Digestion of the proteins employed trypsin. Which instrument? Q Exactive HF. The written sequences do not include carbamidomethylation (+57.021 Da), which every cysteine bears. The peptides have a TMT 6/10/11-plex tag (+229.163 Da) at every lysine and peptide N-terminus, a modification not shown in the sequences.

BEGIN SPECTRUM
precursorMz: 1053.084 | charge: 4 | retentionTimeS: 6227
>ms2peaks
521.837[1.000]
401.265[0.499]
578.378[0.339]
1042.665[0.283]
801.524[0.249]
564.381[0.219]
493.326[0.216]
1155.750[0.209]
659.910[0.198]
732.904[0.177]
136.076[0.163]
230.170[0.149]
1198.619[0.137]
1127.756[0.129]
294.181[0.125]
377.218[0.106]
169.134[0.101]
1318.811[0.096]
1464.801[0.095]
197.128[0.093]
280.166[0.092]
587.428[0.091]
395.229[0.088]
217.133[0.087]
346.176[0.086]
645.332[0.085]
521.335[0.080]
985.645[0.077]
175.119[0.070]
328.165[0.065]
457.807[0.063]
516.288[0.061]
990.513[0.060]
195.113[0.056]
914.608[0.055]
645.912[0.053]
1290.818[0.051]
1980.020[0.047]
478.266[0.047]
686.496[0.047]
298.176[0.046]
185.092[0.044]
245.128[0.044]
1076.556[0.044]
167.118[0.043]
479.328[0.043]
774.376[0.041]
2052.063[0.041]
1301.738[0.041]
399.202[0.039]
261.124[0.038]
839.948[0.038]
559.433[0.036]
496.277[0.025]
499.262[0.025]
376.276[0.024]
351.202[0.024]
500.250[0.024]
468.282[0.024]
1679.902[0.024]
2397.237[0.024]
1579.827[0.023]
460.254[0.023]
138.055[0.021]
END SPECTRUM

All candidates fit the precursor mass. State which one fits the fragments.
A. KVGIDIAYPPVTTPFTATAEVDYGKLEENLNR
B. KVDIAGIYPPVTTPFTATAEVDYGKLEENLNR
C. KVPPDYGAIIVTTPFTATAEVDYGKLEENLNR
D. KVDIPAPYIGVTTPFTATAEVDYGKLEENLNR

The answer is KVDIAGIYPPVTTPFTATAEVDYGKLEENLNR, option B.

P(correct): 99%
Fragment annotation: b6(2+) at 521.837 | b3(2+) at 401.265 | b7(2+) at 578.378 | b6 at 1042.665 | b3 at 801.524 | b5(2+) at 493.326 | b7 at 1155.750 | b8(2+) at 659.910 | y10(2+) at 732.904 | imm. Y at 136.076 | intact tag at 230.170 | y19(2+) at 1198.619 | a7 at 1127.756 | int PPV at 294.181 | int PV-28 at 169.134 | b8 at 1318.811 | y10 at 1464.801 | int PV at 197.128 | int PVT-18 at 280.166 | b1 at 587.428 | int PPVT at 395.229 | int PF-28 at 217.133 | int TPF at 346.176 | y5 at 645.332 | b5 at 985.645 | y1 at 175.119 | int TPF-18 at 328.165 | b4(2+) at 457.807 | y4 at 516.288 | y15(2+) at 990.513 | int PP at 195.113 | b4 at 914.608 | a8 at 1290.818 | y15 at 1980.020 | b2 at 686.496 | int PVT at 298.176 | int PF at 245.128 | y17(2+) at 1076.556 | int PP-28 at 167.118 | y6 at 774.376 | y9 at 1301.738 | int YP at 261.124 | y12(2+) at 839.948 | a1 at 559.433 | int PPVTT at 496.277 | y4-17 at 499.262 | y11 at 1579.827